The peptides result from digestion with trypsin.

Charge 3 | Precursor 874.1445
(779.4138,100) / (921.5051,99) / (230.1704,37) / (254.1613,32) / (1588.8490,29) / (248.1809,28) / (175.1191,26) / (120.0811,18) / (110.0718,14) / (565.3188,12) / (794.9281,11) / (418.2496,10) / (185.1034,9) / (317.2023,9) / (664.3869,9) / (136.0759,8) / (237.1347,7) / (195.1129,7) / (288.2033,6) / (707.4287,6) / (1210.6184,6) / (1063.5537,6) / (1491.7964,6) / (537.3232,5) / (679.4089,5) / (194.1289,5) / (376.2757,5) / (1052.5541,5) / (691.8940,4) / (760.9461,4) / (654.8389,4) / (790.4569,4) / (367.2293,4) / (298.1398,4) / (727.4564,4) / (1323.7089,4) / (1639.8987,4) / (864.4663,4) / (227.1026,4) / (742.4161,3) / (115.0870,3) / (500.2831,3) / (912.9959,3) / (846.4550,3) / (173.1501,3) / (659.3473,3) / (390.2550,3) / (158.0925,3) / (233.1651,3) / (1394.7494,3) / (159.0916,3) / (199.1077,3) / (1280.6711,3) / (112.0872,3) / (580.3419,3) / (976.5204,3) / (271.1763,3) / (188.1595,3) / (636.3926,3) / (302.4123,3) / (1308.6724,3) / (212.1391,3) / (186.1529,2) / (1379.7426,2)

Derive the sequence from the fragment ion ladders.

Precursor m/z 874.1445, charge 3+, neutral mass 2619.412 Da.

y series read C-terminus first; origin at water plus a proton (19.018):
y1 175.1191: +156.1013 = R
y2 288.2033: +113.0842 = L/I
y 790.4569: +502.2536 = a gap, left open
y 976.5204: +186.0635 = a gap consistent with W, or A + D, or E + G
y 1063.5537: +87.0333 = S
y 1210.6184: +147.0647 = F
y 1323.7089: +113.0905 = L/I
y 1394.7494: +71.0405 = A
y 1491.7964: +97.0470 = P
y 1588.8490: +97.0526 = P
Delta mass, final y ion to intact peptide (MH+): 1031.57 = a gap, left open

b series, read from the N-terminus, beginning at a proton (1.007):
b1 317.2023: +316.1950 = S with the terminal +229.16
b2 418.2496: +101.0473 = T
b3 565.3188: +147.0692 = F
b4 664.3869: +99.0681 = V
b5 779.4138: +115.0269 = D

b 779.4138 plus y 1588.8490 differs from the neutral mass plus two protons by 253.16 = a gap consistent with P + R

Putting the steps together: (+229.16)-STFVD<253.16>PPALFS<186.0635><502.2536>LR. This is not a full sequence. L stands for leucine or isoleucine, which have the same mass.

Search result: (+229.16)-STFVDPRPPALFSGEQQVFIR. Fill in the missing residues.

Gap 253.16 -> PR (253.154)
Gap 186.0635 -> GE (186.064)
Gap 502.2536 -> QQVF (502.254)
Whole peptide: calculated 2619.401 Da, measured 2619.412.

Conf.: 99%
Explained peaks: 779.4138 b5, 921.5051 y16^2+, 230.1704 tag ion, 254.1613 internal PR, 1588.8490 y14, 175.1191 y1, 120.0811 immonium F, 565.3188 b3, 794.9281 y14^2+, 418.2496 b2, 317.2023 b1, 664.3869 b4, 195.1129 internal PP, 288.2033 y2, 1210.6184 y10, 1063.5537 y9, 1491.7964 y13, 537.3232 a3, 790.4569 y6, 1323.7089 y11, 864.4663 y15-NH3^2+, 912.9959 y16-NH3^2+, 390.2550 a2, 158.0925 y1-NH3, 1394.7494 y12, 112.0872 immonium R-NH3, 976.5204 y8, 271.1763 y2-NH3, 636.3926 a4